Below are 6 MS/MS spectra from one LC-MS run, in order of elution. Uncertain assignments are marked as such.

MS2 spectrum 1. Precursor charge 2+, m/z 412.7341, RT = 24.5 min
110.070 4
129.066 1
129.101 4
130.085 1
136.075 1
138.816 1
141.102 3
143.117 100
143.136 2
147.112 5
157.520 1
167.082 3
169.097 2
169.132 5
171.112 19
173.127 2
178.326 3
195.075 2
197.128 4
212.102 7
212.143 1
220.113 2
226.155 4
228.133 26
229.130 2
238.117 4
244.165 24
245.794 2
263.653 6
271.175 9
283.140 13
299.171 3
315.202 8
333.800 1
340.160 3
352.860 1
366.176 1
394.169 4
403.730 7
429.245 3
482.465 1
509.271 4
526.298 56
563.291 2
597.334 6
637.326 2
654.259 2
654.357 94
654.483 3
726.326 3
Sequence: GLGAPNAPK
Estimated confidence: 0.99
Next best: none
Explained intensity: 88%; Backbone bonds with an ion: 7 of 8
What each peak is: y1 = 147.112, y2 = 244.165, y3 = 315.202, y4 = 429.245, y5 = 526.298, y5^2+ = 263.653, y6 = 597.334, y7 = 654.357, b2 = 171.112, b3 = 228.133, b4 = 299.171, y1-H2O = 129.101, y1-NH3 = 130.085, y2-H2O = 226.155, y5-NH3 = 509.271, y7-NH3 = 637.326, b7-H2O = 563.291, a2 = 143.117, a4 = 271.175, precursor-H2O^2+ = 403.730, internal-GA = 129.066, internal-AP-CO = 141.102, internal-AP = 169.097, internal-PN = 212.102, internal-APN = 283.140, internal-GAPN = 340.160

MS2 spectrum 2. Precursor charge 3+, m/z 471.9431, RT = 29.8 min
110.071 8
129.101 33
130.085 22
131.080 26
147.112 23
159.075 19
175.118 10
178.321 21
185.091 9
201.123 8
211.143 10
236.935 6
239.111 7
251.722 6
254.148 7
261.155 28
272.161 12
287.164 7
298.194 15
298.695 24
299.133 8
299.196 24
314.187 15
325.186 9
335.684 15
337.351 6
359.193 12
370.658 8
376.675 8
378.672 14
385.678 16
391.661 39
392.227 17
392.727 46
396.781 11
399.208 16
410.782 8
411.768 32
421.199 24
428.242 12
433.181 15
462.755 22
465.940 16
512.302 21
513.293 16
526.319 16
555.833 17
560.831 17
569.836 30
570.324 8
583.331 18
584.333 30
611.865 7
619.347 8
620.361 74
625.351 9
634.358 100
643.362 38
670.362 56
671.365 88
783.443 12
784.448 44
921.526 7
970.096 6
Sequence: no peptide assigned

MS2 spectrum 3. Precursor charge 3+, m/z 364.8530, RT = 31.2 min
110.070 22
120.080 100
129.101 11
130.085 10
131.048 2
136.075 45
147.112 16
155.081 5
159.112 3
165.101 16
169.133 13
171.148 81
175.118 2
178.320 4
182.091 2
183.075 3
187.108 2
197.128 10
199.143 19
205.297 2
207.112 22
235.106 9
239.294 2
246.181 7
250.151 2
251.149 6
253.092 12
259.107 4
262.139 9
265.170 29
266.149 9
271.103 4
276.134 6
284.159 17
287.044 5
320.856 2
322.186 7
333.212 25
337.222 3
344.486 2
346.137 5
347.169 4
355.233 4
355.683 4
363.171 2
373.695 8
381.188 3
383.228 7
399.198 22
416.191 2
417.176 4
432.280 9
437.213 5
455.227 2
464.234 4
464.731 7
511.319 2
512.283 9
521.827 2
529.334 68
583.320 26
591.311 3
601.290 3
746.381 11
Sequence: FQAYALHDK
Estimated confidence: 0.98
Next best: none
Explained intensity: 49%; Backbone bonds with an ion: 7 of 8
What each peak is: y1 = 147.112, y2 = 262.139, y3 = 399.198, y4 = 512.283, y5 = 583.320, y6 = 746.381, y6^2+ = 373.695, b2 = 276.134, b3 = 347.169, y1-H2O = 129.101, y1-NH3 = 130.085, y3-H2O = 381.188, y8-H2O^2+ = 464.234, y8-NH3^2+ = 464.731, b2-NH3 = 259.107, internal-AY-CO = 207.112, internal-AY = 235.106, internal-LH = 251.149, internal-HD = 253.092, internal-ALH = 322.186, internal-ALHD = 437.213, imm(H) = 110.070, imm(F) = 120.080, imm(Y) = 136.075

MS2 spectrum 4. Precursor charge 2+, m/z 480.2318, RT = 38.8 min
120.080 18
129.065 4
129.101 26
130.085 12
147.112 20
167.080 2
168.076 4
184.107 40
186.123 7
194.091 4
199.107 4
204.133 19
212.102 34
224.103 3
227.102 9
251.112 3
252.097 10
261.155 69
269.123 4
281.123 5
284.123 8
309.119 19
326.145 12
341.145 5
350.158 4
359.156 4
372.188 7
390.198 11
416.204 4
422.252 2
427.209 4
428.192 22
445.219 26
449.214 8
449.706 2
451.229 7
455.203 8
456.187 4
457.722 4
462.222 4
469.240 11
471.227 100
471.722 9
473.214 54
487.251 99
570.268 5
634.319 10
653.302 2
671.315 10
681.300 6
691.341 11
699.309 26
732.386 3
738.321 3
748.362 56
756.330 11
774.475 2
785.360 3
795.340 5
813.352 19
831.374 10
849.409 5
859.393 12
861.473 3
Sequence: unidentified

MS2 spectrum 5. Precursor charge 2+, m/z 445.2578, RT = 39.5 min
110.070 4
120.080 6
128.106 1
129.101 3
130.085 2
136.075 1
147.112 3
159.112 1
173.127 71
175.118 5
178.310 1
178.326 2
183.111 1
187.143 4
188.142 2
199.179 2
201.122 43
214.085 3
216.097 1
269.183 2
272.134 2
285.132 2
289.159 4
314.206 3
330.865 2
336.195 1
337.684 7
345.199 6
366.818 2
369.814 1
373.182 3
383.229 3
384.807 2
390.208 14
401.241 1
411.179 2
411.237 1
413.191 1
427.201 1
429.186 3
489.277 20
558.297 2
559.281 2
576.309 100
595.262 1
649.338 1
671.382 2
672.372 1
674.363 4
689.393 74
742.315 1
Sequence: SLISVTNR
Estimated confidence: 0.95
Next best: none
Explained intensity: 84%; Backbone bonds with an ion: 6 of 7
What each peak is: y1 = 175.118, y2 = 289.159, y3 = 390.208, y4 = 489.277, y5 = 576.309, y6 = 689.393, y6^2+ = 345.199, b2 = 201.122, b3 = 314.206, b4 = 401.241, y2-NH3 = 272.134, y3-NH3 = 373.182, y5-H2O = 558.297, y5-NH3 = 559.281, y6-H2O = 671.382, y6-NH3 = 672.372, y6-H2O^2+ = 336.195, b2-H2O = 183.111, b4-H2O = 383.229, a2 = 173.127, internal-TN = 216.097

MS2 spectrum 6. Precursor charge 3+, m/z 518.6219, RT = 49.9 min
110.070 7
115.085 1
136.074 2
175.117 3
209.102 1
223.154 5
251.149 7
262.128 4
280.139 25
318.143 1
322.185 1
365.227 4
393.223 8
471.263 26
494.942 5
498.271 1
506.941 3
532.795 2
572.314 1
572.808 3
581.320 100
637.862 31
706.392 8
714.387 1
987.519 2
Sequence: unknown

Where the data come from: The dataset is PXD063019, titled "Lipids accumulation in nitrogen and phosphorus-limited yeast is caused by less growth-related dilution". The study covers Yarrowia lipolytica and Rhodotorula toruloides. Recorded for this sample: strain: IFO0880; material: cells; method: label-free data-dependent acquisition, Orbitrap Fusion Lumos. Proteins were digested with trypsin. For these spectra the fragmentation method was HCD.